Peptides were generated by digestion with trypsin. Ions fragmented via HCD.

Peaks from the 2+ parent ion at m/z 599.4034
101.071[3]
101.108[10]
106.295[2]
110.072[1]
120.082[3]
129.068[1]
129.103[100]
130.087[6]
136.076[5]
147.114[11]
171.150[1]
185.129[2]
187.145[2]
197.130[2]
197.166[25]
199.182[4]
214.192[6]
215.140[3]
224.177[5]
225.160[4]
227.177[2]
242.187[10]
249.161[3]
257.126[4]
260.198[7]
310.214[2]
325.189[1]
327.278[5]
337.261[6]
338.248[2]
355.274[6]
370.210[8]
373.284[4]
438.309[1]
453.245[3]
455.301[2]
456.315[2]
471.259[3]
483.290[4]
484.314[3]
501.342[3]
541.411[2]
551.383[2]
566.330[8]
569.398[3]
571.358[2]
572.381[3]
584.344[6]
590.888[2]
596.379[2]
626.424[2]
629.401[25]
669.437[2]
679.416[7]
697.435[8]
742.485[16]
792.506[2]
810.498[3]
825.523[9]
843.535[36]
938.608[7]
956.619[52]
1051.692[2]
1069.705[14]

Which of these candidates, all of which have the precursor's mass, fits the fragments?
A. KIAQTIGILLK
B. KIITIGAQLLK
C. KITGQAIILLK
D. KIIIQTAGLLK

B, namely KIITIGAQLLK. Matched b and y ions per candidate: 9 for A, 16 for B, 9 for C and 12 for D.

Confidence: 99%
Assigned peaks:
mz,ion
129.103,y1-H2O
956.619,y9
843.535,y8
629.401,y6
742.485,y7
1069.705,y10
147.114,y1
242.187,b2
101.108,a1
825.523,b8
370.210,int(IGAQ)
260.198,y2
938.608,b9
355.274,b3
130.087,y1-NH3
214.192,a2
337.261,b3-H2O
327.278,a3
224.177,b2-H2O
257.126,int(GAQ)
225.160,b2-NH3
373.284,y3
199.182,int(II-CO)
501.342,y4
572.381,y5
484.314,y4-NH3
215.140,int(IT)
101.071,imm Q
187.145,int(IT-CO)
590.888,p-NH3 2+
227.177,int(II)
338.248,b3-NH3
1051.692,b10
626.424,b6
197.130,int(IT-H2O)
129.068,int(GA)
438.309,b4-H2O